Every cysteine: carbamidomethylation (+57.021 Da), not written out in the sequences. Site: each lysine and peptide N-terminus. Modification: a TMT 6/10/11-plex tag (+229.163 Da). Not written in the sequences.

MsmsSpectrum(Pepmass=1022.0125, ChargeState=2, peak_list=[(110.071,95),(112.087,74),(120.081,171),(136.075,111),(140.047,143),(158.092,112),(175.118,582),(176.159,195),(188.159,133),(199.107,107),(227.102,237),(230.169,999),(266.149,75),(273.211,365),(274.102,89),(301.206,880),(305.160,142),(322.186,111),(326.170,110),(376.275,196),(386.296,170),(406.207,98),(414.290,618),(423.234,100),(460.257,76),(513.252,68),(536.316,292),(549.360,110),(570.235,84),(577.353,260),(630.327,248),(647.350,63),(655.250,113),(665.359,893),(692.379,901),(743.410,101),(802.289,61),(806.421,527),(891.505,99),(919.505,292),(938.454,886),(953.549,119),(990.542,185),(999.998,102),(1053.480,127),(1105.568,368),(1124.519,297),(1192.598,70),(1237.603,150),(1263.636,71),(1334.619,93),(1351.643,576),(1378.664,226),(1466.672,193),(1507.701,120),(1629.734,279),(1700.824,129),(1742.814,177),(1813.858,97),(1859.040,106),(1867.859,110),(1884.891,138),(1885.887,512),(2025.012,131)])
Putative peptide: ALYDNIADSADELTFR, almost certain
PTMs: only the fixed ones
Elemental formula: C87[13C]4H140N21[15N]O31
Monoisotopic mass: 2042.0159 Da
Intensity explained: 77%
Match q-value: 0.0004
Protein: SH3 domain-containing protein (NEMVEDRAFT_v1g39916, A7RHE5)
Organism: Nematostella vectensis
Order not shown by the fragments: none
Marked peaks: {"230.169": "intact tag", "692.379": "b4", "665.359": "y5", "938.454": "y8", "301.206": "b1", "414.290": "b2", "175.118": "y1", "1351.643": "y12", "806.421": "b5", "1105.568": "b8", "273.211": "a1", "1124.519": "y10", "536.316": "y4", "919.505": "b6", "1629.734": "y14", "577.353": "b3", "1378.664": "b11", "1466.672": "y13", "990.542": "b7", "1742.814": "y15", "120.081": "F immonium", "386.296": "a2", "1237.603": "y11", "305.160": "y2-NH3", "1053.480": "y9", "1507.701": "b12", "158.092": "y1-NH3", "136.075": "Y immonium", "322.186": "y2", "549.360": "a3", "423.234": "y3", "891.505": "a6", "406.207": "y3-NH3", "1334.619": "y12-NH3", "274.102": "ADS internal", "112.087": "R-NH3 immonium", "1263.636": "b10", "1192.598": "b9", "647.350": "y5-H2O"}

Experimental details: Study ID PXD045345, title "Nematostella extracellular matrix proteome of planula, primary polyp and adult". Species of origin: Nematostella vectensis. Sample details: material: decellularized mesoglea (extracellular matrix). Digestion was done with trypsin. Instrument for these spectra: Q Exactive.